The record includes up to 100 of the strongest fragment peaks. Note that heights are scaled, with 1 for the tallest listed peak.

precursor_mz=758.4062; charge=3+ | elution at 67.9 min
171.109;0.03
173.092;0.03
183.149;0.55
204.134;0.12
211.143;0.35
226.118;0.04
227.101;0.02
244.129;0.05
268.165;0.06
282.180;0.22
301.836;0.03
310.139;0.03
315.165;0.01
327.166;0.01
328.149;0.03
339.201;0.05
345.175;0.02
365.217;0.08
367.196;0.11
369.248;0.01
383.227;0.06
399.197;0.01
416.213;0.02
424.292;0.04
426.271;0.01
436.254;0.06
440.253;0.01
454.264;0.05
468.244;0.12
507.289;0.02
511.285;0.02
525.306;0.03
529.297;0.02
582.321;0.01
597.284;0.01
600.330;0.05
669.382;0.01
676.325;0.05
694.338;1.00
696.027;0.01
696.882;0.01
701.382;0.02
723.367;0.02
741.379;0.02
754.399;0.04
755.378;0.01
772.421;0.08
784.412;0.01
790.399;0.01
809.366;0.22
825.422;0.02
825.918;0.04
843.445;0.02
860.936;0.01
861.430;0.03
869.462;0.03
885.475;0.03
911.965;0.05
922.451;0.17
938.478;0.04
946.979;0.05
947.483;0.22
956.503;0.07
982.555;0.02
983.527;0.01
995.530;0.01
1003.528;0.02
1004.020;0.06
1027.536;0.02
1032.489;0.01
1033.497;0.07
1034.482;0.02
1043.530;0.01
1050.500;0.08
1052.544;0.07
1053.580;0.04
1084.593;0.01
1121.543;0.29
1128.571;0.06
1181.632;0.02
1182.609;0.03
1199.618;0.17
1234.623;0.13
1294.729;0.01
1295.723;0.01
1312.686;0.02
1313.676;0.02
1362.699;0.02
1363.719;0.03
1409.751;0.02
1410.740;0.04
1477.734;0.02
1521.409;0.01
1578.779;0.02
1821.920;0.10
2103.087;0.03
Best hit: GIPLATAATDKLAQLDPETYGK
Confidence in the match: very strong
PTMs: none
Formula: C101H165N25O34
Error: +0.7 ppm
Bond coverage: 18 of 21
Annotation: y2 (204.13); y3 (367.20); y4 (468.24); y5 (597.28); y6 (694.34); y7 (809.37); y8 (922.45); y9 (1050.50); y10 (1121.54); y11 (1234.62); y13 (1477.73); y14 (1578.78); y15^2 (825.42); y16^2 (860.94); y17 (1821.92); y18^2 (946.98); y19^2 (1003.53); y20 (2103.09); b3 (268.17); y6-18 (676.33); y9-18 (1032.49); y18-17^2 (938.48); y20-17^2 (1043.53); b11-18^2 (511.29); internal AT (173.09); internal IP-28 (183.15); internal IP (211.14); internal PE (227.10); internal DK (244.13); internal PLA (282.18); internal PET-18 (310.14); internal ATAA (315.17); internal TDK-18 (327.17); internal PET (328.15); internal TDK (345.18); internal PLAT (383.23); internal ATDK (416.21); internal LAQL (426.27); internal PLATA (454.26); internal PLATAA (525.31)

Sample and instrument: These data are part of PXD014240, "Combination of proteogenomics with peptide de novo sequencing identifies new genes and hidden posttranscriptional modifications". Derived from Sordaria macrospora. Recorded for this sample: strain: R19027 (wild type); genotype: wild type; genome: PRJNA391581; material: mycelium; time: 7 days; medium: BMM liquid medium; method: trypsin digestion, pH 8. Proteins were cut into peptides with trypsin.